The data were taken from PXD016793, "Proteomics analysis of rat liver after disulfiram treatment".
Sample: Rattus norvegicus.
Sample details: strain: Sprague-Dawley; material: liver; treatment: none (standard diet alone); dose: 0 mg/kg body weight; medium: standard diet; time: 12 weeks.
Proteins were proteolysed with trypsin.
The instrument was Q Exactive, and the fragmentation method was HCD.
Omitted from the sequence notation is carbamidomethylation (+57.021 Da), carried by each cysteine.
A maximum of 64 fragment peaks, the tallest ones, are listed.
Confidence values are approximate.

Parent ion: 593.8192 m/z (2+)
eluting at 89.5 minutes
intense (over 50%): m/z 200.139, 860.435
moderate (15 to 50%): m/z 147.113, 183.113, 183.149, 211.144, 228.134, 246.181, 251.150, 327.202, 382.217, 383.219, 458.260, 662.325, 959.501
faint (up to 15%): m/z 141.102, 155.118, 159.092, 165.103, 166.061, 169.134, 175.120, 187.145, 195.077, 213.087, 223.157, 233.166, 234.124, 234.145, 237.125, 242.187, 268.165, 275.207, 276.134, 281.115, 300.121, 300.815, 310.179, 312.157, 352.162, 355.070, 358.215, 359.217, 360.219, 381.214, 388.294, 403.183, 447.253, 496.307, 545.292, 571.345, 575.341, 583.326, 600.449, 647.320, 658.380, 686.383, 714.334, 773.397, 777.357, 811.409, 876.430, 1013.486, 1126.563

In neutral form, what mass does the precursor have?
Mass (neutral) 1185.624 Da, computed as (m/z − 1.00728) × 2.

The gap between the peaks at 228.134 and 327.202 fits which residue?
Observed difference: 99.068. Matching residue: valine (V). Residue mass: 99.068.

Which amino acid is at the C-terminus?
Lysine, i.e. K.

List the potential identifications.
NLVSDLSPDVK, 99%

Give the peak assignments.
| m/z | ion |
|---|---|
| 147.113 | y1 |
| 200.139 | a2 |
| 213.087 | internal-PD |
| 228.134 | b2 |
| 246.181 | y2 |
| 310.179 | b3-NH3 |
| 312.157 | internal-PDV |
| 327.202 | b3 |
| 403.183 | internal-SDLS |
| 458.260 | y4 |
| 545.292 | y5 |
| 658.380 | y6 |
| 773.397 | y7 |
| 860.435 | y8 |
| 959.501 | y9 |

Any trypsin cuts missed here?
No missed cleavages.

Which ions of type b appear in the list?
b2 and b3.

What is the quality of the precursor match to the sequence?
Calculated m/z: 593.8193; error: -0.2 ppm.